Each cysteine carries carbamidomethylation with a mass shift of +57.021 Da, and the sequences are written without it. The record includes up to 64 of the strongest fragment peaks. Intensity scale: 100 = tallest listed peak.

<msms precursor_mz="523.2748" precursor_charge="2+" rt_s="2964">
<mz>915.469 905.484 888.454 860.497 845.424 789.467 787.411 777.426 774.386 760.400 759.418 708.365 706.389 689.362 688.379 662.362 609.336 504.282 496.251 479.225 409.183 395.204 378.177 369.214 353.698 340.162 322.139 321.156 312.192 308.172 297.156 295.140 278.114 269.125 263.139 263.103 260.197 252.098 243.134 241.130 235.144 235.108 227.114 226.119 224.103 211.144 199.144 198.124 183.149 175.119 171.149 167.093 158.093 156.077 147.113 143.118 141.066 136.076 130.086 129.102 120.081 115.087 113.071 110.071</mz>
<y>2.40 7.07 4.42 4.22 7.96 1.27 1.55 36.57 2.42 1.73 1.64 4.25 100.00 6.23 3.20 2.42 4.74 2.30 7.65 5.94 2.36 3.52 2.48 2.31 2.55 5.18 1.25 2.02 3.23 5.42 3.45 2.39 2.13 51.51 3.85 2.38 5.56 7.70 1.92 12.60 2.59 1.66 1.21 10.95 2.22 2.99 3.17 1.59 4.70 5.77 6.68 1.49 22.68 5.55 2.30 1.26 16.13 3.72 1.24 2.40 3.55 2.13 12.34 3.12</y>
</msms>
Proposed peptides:
1. [Carbamyl]-PQAPITGYR (99%)
Mods: carbamylation on the N-terminus
Calculated monoisotopic mass: 1044.5352 Da
Intensity explained: 77%
Order not fixed by the main ion series: none
Labelled peaks: a1 = 113.071; Imm-Y = 136.076; b1 = 141.066; y1-NH3 = 158.093; y1 = 175.119; internal PI-CO = 183.149; internal PI = 211.144; a2 = 241.130; b2-NH3 = 252.098; b2 = 269.125; internal QAP = 297.156; internal PIT = 312.192; y2-NH3 = 321.156; internal TGY = 322.139; b3 = 340.162; y6²⁺ = 353.698; internal PITG = 369.214; y3-NH3 = 378.177; y3 = 395.204; y4-NH3 = 479.225; y4 = 496.251; y5 = 609.336; y6-H2O = 688.379; y6-NH3 = 689.362; y6 = 706.389; b7 = 708.365; y7-H2O = 759.418; y7-NH3 = 760.400; y7 = 777.426; y8-NH3 = 888.454; y8 = 905.484

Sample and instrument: The sample was obtained from Homo sapiens. The enzyme used for digestion was trypsin. The experiment used HCD for fragmentation.